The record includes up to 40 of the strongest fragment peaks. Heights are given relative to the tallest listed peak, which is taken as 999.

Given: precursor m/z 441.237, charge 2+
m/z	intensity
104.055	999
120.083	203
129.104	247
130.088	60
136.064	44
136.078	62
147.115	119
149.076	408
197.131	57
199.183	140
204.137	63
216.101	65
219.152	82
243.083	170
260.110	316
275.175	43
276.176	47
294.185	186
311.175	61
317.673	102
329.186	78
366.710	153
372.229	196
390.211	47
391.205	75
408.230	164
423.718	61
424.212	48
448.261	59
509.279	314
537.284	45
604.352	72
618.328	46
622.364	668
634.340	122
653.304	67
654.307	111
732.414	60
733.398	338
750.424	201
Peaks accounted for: y1+ +K 147.115, y2+ +F 294.185, y3+ +N 408.230, y4+ +T 509.279, y5+ +L 622.364, y6+ +Q 750.424, b2+ +MQ 260.110, y1-H2O+ 129.104, y1-NH3+ 130.088, y2-H2O+ 276.176, y3-NH3+ 391.205, y5-H2O+ 604.352, y6-H2O+ 732.414, y6-NH3+ 733.398, y6-H2O++ 366.710, b2-NH3+ 243.083, int TN 216.101, int LTN-H2O 311.175, int LTN 329.186, immonium M 104.055, immonium F 120.083
Leading candidate: MQLTNFK - 0.99
Calculated mass: 880.4477 Da
Intensity explained: 72%
Bond coverage: 6 of 6
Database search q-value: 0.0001
From protein: Uncharacterized protein (C122C_1073, A0ABM9V6P6)
Location: 1-7
Measured neutral mass: 880.459 Da
Residues the ladder does not order: none

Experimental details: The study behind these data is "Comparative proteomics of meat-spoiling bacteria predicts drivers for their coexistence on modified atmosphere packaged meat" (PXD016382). Conditions of this sample: material: bacterial cells; medium: meat simulation medium; time: exponential growth phase. The proteins had been digested by trypsin. Peptides were fragmented with HCD and the spectra were recorded on Q Exactive HF-X.